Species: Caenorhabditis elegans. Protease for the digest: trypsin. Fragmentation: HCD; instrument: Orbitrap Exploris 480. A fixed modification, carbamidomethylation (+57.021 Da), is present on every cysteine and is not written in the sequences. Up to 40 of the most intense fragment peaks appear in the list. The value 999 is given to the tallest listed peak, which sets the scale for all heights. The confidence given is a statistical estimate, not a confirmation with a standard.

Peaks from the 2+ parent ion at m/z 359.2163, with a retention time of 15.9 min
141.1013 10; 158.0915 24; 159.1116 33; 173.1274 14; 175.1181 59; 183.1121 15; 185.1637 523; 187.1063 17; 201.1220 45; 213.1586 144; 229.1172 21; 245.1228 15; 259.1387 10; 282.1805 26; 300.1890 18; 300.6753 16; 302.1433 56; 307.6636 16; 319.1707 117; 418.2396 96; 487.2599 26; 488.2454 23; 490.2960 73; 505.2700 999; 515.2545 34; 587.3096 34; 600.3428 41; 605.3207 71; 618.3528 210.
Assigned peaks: [(158.0915, "y1-NH3"), (159.1116, "int. SV-CO"), (173.1274, "int. LS-CO"), (175.1181, "y1"), (183.1121, "int. LS-H2O"), (185.1637, "a2"), (187.1063, "int. SV"), (201.1220, "int. LS"), (213.1586, "b2"), (245.1228, "y2-NH3"), (282.1805, "b3-H2O"), (300.1890, "b3"), (300.6753, "y6-H2O++"), (302.1433, "y3-NH3"), (319.1707, "y3"), (418.2396, "y4"), (487.2599, "y5-H2O"), (488.2454, "y5-NH3"), (505.2700, "y5"), (600.3428, "y6-H2O"), (618.3528, "y6")]
Putative IDs:
1) VLSVGSR	0.99
Modified residues: none; Formula: C30H56N10O10; Calculated mass: 716.4181 Da; Precursor mass error: -0.1 ppm; Matched intensity: 90%; Protein match: Pyruvate kinase (pyk-1, B7WNA0); Organism: Caenorhabditis elegans